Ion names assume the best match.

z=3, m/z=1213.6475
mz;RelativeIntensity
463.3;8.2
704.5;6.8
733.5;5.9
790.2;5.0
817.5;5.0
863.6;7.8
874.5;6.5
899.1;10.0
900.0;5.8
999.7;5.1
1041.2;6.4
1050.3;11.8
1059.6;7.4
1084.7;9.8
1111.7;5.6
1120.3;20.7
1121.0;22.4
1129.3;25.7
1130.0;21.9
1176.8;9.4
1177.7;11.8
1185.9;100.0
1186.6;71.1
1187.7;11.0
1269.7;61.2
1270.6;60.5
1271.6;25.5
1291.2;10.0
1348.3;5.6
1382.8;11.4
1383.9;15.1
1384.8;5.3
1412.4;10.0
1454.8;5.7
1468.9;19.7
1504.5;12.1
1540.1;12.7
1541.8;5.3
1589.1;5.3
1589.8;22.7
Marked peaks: [(463.3, "y2 +SK[+229.1629]"), (704.5, "y5 +AAV"), (817.5, "y6 +I"), (1059.6, "y8 +NQ"), (1269.7, "y10 +PI"), (1382.8, "y11 +L"), (874.5, "b6"), (733.5, "b10^2+"), (790.2, "b11^2+ +I"), (863.6, "b12^2+ +F"), (899.1, "b13^2+ +A"), (999.7, "b15^2+ +SN"), (1050.3, "b16^2+ +T"), (1129.3, "b18^2+ +SA"), (1185.9, "b19^2+ +L"), (1589.1, "b27^2+"), (1084.7, "b17-H2O^2+"), (1270.6, "y10 isotope")]
Candidates:
  [+229.1629]-EVESVTPEHC[+125.0477]IFASNTSALPINQIAAVSK[+229.1629], probability 99%
PTMs: a TMT 6/10/11-plex tag on the N-terminus, N-ethylmaleimide on C10 and a TMT 6/10/11-plex tag on K29
Elemental formula: C155[13C]8H262N38[15N]2O51S
Theoretical neutral mass: 3637.9067 Da
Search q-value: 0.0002
From protein: Trifunctional enzyme subunit alpha, mitochondrial (Hadha, Q8BMS1)
Organism: Mus musculus
Neutral mass: 3637.921 Da
Order not shown by the fragments: E1-T6, P7-C10, S14-N15, S17-A18, P20-I21, N22-Q23, A25-V27, S28-K29

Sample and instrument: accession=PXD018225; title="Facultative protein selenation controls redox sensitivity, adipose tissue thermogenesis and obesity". In terms of species, the sample is from Mus musculus. The sample was digested using trypsin. Acquisition details: instrument LTQ Orbitrap Velos, fragmentation CID. Low-resolution MS/MS; allow 0.5 m/z on fragment masses.